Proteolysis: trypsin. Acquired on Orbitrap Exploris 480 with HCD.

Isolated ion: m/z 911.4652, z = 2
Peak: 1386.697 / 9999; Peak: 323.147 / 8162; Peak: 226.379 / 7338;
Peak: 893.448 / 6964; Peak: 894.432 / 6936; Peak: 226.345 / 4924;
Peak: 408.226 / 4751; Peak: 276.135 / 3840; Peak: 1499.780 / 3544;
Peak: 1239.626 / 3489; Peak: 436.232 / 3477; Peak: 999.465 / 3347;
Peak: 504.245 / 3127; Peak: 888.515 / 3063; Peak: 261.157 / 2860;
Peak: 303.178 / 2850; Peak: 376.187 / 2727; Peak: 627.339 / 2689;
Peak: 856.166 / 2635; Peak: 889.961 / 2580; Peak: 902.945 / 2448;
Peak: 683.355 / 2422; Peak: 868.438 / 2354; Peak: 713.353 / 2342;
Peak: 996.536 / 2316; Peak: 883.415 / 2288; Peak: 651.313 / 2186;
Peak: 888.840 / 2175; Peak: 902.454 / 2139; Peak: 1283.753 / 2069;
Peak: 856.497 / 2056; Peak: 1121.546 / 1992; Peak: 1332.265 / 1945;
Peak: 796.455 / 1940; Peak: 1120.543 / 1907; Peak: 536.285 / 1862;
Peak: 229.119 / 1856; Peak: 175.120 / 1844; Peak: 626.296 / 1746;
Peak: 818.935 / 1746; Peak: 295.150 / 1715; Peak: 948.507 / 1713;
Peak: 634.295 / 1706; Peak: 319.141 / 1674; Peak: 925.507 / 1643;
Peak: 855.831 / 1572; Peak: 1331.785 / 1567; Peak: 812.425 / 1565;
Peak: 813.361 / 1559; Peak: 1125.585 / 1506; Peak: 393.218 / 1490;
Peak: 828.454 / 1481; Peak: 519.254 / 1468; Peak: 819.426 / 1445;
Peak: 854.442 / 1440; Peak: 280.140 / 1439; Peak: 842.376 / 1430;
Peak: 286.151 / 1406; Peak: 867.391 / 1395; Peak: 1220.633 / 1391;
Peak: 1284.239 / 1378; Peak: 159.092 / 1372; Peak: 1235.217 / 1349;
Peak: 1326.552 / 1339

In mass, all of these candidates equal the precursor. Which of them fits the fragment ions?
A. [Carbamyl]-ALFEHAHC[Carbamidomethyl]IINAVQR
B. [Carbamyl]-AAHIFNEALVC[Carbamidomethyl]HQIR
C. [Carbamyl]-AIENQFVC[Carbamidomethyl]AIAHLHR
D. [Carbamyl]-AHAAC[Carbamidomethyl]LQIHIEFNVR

B. Looking at matched b and y ions, we get 4 for A, 12 for B, 2 for C and 4 for D.

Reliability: 0.85
What each peak is: 175.120 is y1, 295.150 is a3, 323.147 is b3, 436.232 is b4, 504.245 is IFNE internal, 626.296 is b11-H2O(2+), 713.353 is y5, 812.425 is y6, 854.442 is y14(2+), 902.454 is precursor-H2O(2+), 902.945 is precursor-NH3(2+), 925.507 is y7, 996.536 is y8, 1125.585 is y9, 1239.626 is y10, 1386.697 is y11, 1499.780 is y12